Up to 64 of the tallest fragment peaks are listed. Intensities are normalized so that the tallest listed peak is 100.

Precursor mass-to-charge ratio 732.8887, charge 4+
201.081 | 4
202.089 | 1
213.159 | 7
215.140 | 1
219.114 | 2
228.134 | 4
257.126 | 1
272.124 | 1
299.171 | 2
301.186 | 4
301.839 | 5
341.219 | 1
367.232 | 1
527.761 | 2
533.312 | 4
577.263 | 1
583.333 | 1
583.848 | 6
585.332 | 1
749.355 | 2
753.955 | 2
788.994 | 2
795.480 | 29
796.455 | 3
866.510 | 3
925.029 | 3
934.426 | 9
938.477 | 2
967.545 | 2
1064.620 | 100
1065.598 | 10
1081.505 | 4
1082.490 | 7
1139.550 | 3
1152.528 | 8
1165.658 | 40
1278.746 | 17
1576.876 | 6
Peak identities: {"301.186": "y3", "795.480": "y7", "866.510": "y8", "1064.620": "y10", "1165.658": "y11", "583.333": "y11 2+", "1278.746": "y12", "213.159": "b2", "934.426": "b8", "1081.505": "b9", "1152.528": "b10", "215.140": "int. IT", "219.114": "int. FA", "228.134": "int. NL", "257.126": "int. AAN", "272.124": "int. AEA", "299.171": "int. ANL", "341.219": "int. NLI"}
Leading candidate: VLGFSDEWFAEAANLITPTAPIRQPGK
ID confidence: 90%
Modifications: none | Formula: C135H206N34O39 | Mass error: +2.6 ppm | Explained intensity: 78% | Bond coverage: 10 of 26 | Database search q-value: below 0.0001 | Protein: allantoicase (SMACR_02497, A0A8S8ZGK0) | Protein positions: 41-67 | Species: Sordaria macrospora

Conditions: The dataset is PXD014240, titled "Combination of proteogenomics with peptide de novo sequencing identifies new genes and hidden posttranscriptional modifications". Sample species: Sordaria macrospora. Sample details: strain: R19027 (wild type); genotype: wild type; genome: PRJNA391581; material: mycelium; time: 7 days; medium: BMM liquid medium; method: trypsin digestion, pH 8. Protein cleavage by trypsin.